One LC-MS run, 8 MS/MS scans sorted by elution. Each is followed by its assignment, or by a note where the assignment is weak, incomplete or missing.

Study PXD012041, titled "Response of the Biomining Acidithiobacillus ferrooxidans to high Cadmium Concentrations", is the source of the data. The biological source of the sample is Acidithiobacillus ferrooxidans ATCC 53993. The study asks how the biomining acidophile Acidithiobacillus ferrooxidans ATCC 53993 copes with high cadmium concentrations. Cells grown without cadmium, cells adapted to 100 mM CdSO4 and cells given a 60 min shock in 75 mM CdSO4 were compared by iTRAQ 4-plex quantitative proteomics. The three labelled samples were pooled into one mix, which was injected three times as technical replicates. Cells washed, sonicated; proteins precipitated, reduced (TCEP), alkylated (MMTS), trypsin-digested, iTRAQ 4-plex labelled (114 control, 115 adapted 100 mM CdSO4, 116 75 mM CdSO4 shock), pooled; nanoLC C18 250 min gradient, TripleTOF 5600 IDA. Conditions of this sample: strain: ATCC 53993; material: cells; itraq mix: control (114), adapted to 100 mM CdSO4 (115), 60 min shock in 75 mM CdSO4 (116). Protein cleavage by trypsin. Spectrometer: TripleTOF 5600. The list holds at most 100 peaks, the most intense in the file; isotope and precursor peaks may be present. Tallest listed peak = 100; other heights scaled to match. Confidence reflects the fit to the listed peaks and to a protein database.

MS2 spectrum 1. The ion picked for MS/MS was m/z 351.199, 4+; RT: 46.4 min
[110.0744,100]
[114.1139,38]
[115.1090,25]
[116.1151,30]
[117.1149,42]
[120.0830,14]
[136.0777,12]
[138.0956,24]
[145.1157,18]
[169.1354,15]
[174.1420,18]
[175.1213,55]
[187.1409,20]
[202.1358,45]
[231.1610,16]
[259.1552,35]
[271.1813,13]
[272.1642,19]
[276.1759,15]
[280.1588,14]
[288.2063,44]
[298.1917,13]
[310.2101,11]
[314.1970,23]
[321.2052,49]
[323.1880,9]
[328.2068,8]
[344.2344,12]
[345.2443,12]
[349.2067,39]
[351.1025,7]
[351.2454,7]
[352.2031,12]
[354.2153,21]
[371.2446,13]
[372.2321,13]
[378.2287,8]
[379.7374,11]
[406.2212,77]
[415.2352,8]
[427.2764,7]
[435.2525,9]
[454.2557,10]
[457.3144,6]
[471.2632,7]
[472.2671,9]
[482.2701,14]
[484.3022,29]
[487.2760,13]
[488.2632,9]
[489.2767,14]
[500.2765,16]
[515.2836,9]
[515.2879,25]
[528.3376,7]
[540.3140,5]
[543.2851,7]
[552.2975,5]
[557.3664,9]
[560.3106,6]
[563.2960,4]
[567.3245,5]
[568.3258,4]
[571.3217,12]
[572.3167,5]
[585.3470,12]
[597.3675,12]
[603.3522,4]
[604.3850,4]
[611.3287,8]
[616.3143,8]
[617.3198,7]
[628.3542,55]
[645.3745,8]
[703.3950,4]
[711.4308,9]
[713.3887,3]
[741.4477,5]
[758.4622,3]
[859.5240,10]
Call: (itraq4)-GFGHTLGSGLRR - 0.90
Elemental formula: C58[13C]3H100N21[15N]O16 | Monoisotopic mass: 1400.7759 Da | Cleavages seen: 6 of 11 | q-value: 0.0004
Fragment assignments:
175.1213	y1
645.3745	y6
323.1880	y6++
758.4622	y7
379.7374	y7++
859.5240	y8
349.2067	b2
406.2212	b3
543.2851	b4
314.1970	y2-NH3
427.2764	y3-NH3
484.3022	y4-NH3
571.3217	y5-NH3
628.3542	y6-NH3
741.4477	y7-NH3
321.2052	a2
378.2287	a3
515.2879	a4
110.0744	immonium H
120.0830	immonium F
114.1139	reporter
115.1090	reporter
116.1151	reporter
117.1149	reporter

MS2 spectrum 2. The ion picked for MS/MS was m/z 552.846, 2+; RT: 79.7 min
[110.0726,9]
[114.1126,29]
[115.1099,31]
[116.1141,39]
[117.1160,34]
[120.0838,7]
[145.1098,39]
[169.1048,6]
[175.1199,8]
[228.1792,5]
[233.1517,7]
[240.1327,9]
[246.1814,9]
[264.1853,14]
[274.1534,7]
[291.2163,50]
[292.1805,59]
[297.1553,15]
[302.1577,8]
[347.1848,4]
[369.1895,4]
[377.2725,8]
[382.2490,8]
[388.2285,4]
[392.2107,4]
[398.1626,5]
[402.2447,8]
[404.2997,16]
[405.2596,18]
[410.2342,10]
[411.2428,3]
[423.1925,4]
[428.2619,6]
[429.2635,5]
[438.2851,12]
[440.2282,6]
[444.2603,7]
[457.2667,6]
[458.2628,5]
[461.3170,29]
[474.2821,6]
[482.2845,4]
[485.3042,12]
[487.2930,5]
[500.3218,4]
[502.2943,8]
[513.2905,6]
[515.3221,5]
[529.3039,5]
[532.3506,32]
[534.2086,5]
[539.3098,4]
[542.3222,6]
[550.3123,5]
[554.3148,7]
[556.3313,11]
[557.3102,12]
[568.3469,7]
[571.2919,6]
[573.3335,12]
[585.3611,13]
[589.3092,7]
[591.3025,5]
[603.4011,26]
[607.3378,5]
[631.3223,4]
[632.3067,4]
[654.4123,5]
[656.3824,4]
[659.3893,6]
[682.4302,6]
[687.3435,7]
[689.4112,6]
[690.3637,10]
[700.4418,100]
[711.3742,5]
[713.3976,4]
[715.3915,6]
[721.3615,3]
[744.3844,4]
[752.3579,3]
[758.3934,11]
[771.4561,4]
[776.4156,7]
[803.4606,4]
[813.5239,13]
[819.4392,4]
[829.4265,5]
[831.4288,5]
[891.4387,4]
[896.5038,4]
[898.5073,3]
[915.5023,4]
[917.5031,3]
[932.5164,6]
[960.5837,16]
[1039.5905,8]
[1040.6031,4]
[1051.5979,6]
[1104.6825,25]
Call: (itraq4)-FIPAAGLK(itraq4) - 0.99
Elemental formula: C48[13C]6H89N11[15N]2O11 | Monoisotopic mass: 1103.6947 Da | Cleavages seen: 7 of 7 | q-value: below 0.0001
Fragment assignments:
291.2163	y1
404.2997	y2
461.3170	y3
532.3506	y4
603.4011	y5
700.4418	y6
813.5239	y7
292.1805	b1
405.2596	b2
515.3221	y4-NH3
264.1853	a1
377.2725	a2
240.1327	int(PAA)
297.1553	int(PAAG)
410.2342	int(PAAGL)
145.1098	cleaved tag
114.1126	reporter
115.1099	reporter
116.1141	reporter
117.1160	reporter

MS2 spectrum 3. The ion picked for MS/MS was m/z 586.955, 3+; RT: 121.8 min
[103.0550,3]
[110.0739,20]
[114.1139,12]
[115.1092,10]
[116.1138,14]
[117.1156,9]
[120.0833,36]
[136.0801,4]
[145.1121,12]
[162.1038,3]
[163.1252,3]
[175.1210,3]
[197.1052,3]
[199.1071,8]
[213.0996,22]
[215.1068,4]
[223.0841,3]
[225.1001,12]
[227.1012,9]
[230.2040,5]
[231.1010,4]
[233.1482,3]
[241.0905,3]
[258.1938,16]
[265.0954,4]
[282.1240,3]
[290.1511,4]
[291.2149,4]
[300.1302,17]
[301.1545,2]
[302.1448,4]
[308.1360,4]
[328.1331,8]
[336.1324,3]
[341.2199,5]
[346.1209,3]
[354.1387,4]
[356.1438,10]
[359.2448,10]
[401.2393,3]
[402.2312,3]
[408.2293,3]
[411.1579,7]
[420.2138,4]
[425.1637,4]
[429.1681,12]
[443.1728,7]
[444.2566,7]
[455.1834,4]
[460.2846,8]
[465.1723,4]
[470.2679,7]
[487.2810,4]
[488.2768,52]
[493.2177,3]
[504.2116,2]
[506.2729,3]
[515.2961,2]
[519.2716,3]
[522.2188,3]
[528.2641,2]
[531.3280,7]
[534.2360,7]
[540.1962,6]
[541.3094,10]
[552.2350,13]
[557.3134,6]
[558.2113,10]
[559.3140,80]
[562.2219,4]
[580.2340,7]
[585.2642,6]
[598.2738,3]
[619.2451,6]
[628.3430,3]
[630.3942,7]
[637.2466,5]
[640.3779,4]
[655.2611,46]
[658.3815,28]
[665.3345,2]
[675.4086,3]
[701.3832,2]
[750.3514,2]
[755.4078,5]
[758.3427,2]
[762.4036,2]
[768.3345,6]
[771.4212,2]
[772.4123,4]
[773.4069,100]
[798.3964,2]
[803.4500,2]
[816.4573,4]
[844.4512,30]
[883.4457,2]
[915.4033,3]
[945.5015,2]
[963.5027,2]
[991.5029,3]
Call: (itraq4)-LTEAVDAFLPEESHG - 0.99
Elemental formula: C75[13C]3H119N18[15N]O27 | Monoisotopic mass: 1757.8594 Da | Cleavages seen: 13 of 14 | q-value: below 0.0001
Fragment assignments:
213.0996	y2
300.1302	y3
429.1681	y4
558.2113	y5
655.2611	y6
328.1331	y6++
768.3345	y7
915.4033	y8
258.1938	b1
359.2448	b2
488.2768	b3
559.3140	b4
658.3815	b5
773.4069	b6
844.4512	b7
991.5029	b8
282.1240	y3-H2O
411.1579	y4-H2O
540.1962	y5-H2O
637.2466	y6-H2O
750.3514	y7-H2O
470.2679	b3-H2O
541.3094	b4-H2O
640.3779	b5-H2O
755.4078	b6-H2O
460.2846	a3
199.1071	int(PE-CO)
227.1012	int(PE)
346.1209	int(EES)
354.1387	int(ESH)
356.1438	int(PEE)
443.1728	int(PEES)
580.2340	int(PEESH)
110.0739	immonium H
120.0833	immonium F
114.1139	reporter
115.1092	reporter
116.1138	reporter
117.1156	reporter

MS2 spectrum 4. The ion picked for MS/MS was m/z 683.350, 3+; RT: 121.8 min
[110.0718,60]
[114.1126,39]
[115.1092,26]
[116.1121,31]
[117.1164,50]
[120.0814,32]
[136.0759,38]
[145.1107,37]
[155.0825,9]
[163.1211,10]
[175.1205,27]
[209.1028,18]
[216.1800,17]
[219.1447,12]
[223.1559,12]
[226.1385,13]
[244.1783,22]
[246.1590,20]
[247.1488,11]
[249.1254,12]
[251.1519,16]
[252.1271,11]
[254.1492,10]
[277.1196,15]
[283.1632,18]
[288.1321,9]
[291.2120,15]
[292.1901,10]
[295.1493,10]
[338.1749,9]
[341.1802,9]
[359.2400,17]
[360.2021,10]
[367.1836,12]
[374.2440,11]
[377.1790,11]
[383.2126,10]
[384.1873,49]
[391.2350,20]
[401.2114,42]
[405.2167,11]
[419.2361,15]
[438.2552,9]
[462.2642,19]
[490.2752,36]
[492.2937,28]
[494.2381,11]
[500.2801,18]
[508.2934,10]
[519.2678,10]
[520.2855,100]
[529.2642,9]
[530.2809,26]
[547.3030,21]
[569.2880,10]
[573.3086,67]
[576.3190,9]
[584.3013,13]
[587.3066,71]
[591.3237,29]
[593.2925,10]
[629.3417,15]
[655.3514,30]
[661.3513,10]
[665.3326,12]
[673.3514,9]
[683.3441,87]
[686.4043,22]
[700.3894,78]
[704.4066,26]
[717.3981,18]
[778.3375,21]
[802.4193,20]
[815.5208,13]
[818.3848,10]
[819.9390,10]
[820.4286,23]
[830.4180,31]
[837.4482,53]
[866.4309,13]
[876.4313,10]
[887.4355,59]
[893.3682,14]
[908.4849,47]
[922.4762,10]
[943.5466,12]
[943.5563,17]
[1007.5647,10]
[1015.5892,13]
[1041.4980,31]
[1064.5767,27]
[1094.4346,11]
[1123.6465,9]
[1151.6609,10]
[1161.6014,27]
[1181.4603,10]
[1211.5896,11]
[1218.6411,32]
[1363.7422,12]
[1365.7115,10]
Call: (itraq4)-VFEYFGPGVAHLSVPER - 0.99
Elemental formula: C94[13C]3H142N23[15N]O25 | Monoisotopic mass: 2047.0649 Da | Cleavages seen: 14 of 16 | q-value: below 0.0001
Fragment assignments:
175.1205	y1
401.2114	y3
500.2801	y4
587.3066	y5
700.3894	y6
837.4482	y7
419.2361	y7++
908.4849	y8
1007.5647	y9
1064.5767	y10
1218.6411	y12
1365.7115	y13
244.1783	b1
520.2855	b3
830.4180	b5
887.4355	b6
1041.4980	b8
1211.5896	b10
384.1873	y3-NH3
820.4286	y7-NH3
665.3326	b4-H2O
216.1800	a1
492.2937	a3
802.4193	a5
209.1028	int(AH)
254.1492	int(PGV)
110.0718	immonium H
120.0814	immonium F
136.0759	immonium Y
114.1126	reporter
115.1092	reporter
116.1121	reporter
117.1164	reporter

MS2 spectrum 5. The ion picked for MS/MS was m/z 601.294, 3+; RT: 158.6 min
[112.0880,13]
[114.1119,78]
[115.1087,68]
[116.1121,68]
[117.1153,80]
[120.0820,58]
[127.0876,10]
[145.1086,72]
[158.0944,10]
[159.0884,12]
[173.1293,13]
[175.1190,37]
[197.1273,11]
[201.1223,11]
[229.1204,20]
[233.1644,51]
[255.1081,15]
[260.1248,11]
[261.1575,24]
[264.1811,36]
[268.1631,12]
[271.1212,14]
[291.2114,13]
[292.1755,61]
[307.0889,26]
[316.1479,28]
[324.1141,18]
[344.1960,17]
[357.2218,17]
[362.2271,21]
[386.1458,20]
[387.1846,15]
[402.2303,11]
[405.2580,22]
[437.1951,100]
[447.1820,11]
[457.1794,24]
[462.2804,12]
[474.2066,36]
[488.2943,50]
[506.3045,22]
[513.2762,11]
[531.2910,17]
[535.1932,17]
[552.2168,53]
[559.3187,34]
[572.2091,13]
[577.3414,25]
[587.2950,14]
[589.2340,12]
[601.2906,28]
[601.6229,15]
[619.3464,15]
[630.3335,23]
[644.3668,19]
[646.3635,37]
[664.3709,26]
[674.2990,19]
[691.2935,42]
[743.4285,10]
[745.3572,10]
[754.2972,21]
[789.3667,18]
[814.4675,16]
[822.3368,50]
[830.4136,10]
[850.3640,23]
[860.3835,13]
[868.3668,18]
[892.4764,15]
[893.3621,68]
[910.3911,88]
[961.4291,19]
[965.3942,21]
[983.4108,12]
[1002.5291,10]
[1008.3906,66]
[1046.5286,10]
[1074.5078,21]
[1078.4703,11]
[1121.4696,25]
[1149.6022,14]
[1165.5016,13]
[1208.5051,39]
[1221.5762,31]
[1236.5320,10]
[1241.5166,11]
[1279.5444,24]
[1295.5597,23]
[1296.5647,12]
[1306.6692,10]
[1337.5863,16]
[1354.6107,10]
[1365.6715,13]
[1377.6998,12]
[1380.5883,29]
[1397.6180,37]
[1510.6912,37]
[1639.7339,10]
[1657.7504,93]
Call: (itraq4)-FLTASLDAMRDIC(mmts)R - 0.50; else (itraq4)-FLTASIDAMRDIC(mmts)R - 0.50
Fragment assignments (top candidate):
175.1190	y1
324.1141	y2
437.1951	y3
552.2168	y4
910.3911	y7
1397.6180	y12
1510.6912	y13
292.1755	b1
405.2580	b2
506.3045	b3
577.3414	b4
664.3709	b5
892.4764	b7
1365.6715	b11
158.0944	y1-NH3
307.0889	y2-NH3
535.1932	y4-NH3
691.2935	y5-NH3
822.3368	y6-NH3
893.3621	y7-NH3
447.1820	y7-NH3++
1008.3906	y8-NH3
1121.4696	y9-NH3
1208.5051	y10-NH3
1279.5444	y11-NH3
1380.5883	y12-NH3
488.2943	b3-H2O
646.3635	b5-H2O
264.1811	a1
601.2906	p+++
201.1223	int(SL)
316.1479	int(SLD)
387.1846	int(ASLD)
474.2066	int(DAMR)
120.0820	immonium F
145.1086	cleaved tag
114.1119	reporter
115.1087	reporter
116.1121	reporter
117.1153	reporter
601.6229	p+++ iso1

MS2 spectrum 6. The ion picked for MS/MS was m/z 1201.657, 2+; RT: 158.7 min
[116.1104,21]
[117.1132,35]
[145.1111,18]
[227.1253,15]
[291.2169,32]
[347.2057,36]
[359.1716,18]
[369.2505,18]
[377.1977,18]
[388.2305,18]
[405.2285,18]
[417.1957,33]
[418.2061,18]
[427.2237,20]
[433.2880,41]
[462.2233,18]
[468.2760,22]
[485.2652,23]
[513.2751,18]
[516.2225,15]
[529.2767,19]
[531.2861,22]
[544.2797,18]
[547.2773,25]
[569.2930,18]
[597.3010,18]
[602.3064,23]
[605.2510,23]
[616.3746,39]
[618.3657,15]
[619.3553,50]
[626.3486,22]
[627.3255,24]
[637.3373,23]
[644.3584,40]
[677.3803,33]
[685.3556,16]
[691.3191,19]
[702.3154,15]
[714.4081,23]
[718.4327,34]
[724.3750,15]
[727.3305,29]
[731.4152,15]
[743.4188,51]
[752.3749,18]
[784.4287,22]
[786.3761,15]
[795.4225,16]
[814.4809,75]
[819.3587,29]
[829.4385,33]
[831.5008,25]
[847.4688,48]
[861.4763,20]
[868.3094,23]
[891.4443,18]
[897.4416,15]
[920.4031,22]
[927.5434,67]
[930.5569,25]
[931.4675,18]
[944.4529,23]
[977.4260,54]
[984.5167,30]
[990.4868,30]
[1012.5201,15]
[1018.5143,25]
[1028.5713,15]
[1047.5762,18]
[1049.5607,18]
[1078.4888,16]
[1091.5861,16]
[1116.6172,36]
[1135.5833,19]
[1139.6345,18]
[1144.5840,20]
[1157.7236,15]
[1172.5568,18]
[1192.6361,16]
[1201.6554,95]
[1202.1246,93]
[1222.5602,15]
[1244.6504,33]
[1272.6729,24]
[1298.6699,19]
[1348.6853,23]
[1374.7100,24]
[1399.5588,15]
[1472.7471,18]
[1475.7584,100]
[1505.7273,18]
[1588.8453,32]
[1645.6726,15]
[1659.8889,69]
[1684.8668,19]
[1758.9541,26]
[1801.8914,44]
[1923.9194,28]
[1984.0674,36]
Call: (itraq4)-TTPSIVAITEEGEVLVGEAAK(itraq4) - 0.99
Elemental formula: C100[13C]6H180N24[15N]2O36 | Monoisotopic mass: 2401.3196 Da | Cleavages seen: 14 of 20 | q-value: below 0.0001
Fragment assignments:
291.2169	y1
433.2880	y3
619.3553	y5
718.4327	y6
831.5008	y7
930.5569	y8
1116.6172	y10
1374.7100	y12
1475.7584	y13
1588.8453	y14
1659.8889	y15
1758.9541	y16
1028.5713	y19++
347.2057	b2
531.2861	b4
644.3584	b5
814.4809	b7
927.5434	b8
1472.7471	b13
513.2751	b4-H2O
626.3486	b5-H2O
1139.6345	b10-H2O
616.3746	a5
1192.6361	p-H2O++
1201.6554	p++
369.2505	int(VLVG)
116.1104	reporter
117.1132	reporter

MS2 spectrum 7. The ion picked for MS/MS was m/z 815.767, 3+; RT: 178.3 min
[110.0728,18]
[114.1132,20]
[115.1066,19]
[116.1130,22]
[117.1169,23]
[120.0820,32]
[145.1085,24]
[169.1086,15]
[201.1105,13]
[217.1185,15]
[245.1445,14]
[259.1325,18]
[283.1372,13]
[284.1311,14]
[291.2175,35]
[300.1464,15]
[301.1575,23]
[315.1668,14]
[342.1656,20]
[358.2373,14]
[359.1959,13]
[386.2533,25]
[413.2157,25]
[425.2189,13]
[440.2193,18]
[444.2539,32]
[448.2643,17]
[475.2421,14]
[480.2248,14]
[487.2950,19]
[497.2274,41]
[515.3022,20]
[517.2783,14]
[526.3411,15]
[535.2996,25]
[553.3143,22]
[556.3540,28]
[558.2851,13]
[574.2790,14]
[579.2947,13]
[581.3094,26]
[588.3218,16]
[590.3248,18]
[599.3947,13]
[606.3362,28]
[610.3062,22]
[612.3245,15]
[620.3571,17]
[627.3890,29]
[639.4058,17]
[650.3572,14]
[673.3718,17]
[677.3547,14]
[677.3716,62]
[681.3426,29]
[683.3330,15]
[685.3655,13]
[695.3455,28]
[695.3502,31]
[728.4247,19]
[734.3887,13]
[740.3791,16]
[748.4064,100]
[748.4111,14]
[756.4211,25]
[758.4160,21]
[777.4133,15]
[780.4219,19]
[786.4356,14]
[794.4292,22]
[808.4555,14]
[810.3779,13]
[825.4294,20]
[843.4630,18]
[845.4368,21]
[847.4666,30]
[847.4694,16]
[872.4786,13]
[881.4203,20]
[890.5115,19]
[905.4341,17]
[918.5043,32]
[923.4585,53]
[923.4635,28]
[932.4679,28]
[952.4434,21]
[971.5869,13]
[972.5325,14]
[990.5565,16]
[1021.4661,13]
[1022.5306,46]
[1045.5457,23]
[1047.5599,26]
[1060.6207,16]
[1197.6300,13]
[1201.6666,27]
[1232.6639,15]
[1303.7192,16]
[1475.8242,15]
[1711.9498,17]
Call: (itraq4)-GALLGAESFGFGTAPMIALGC(mmts)K(itraq4) - 0.90
Elemental formula: C104[13C]6H177N25[15N]2O29S3 | Monoisotopic mass: 2444.2510 Da | Cleavages seen: 14 of 21 | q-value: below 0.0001
Fragment assignments:
291.2175	y1
440.2193	y2
497.2274	y3
610.3062	y4
681.3426	y5
794.4292	y6
1022.5306	y8
386.2533	b3
556.3540	b5
627.3890	b6
756.4211	b7
843.4630	b8
990.5565	b9
1047.5599	b10
777.4133	y6-NH3
972.5325	b9-H2O
599.3947	a6
120.0820	immonium F
145.1085	cleaved tag
114.1132	reporter
115.1066	reporter
116.1130	reporter
117.1169	reporter

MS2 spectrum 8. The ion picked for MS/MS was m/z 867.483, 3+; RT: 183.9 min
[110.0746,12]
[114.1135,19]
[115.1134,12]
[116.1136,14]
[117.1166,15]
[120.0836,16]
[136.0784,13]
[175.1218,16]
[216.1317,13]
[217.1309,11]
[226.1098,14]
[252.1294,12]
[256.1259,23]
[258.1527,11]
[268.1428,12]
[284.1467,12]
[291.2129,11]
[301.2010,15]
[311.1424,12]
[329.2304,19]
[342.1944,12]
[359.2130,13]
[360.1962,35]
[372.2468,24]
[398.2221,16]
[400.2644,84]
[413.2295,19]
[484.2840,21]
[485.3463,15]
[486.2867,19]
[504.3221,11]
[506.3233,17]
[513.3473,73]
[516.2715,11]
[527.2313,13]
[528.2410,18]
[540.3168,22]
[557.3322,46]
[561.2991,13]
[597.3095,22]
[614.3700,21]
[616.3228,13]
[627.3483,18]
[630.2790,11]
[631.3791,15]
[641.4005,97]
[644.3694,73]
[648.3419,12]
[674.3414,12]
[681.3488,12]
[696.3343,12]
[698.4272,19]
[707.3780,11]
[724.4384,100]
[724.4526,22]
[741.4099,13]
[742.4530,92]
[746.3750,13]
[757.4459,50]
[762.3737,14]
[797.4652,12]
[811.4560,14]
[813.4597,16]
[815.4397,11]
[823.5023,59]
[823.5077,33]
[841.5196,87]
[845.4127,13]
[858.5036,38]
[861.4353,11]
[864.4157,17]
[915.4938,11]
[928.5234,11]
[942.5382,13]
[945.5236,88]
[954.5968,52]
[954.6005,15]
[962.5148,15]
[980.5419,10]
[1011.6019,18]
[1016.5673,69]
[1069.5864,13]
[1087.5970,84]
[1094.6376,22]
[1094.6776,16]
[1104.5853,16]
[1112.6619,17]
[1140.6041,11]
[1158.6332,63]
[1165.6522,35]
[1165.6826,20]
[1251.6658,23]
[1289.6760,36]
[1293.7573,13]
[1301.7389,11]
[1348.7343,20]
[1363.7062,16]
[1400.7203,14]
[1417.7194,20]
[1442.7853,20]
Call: (itraq4)-ALALQTVLGTAQMAAASTLSPTALR - 0.99
Elemental formula: C110[13C]3H198N31[15N]O35S | Monoisotopic mass: 2599.4489 Da | Cleavages seen: 19 of 24 | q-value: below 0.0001
Fragment assignments:
175.1218	y1
557.3322	y5
644.3694	y6
757.4459	y7
858.5036	y8
945.5236	y9
1016.5673	y10
1087.5970	y11
1158.6332	y12
1289.6760	y13
1417.7194	y14
980.5419	y20++
329.2304	b2
400.2644	b3
513.3473	b4
641.4005	b5
742.4530	b6
841.5196	b7
954.6005	b8
1112.6619	b10
1442.7853	b13
540.3168	y5-NH3
627.3483	y6-NH3
928.5234	y9-NH3
1069.5864	y11-H2O
1140.6041	y12-H2O
1400.7203	y14-NH3
724.4526	b6-H2O
823.5077	b7-H2O
1094.6776	b10-H2O
1165.6826	b11-H2O
1293.7573	b12-H2O
114.1135	reporter
115.1134	reporter
116.1136	reporter
117.1166	reporter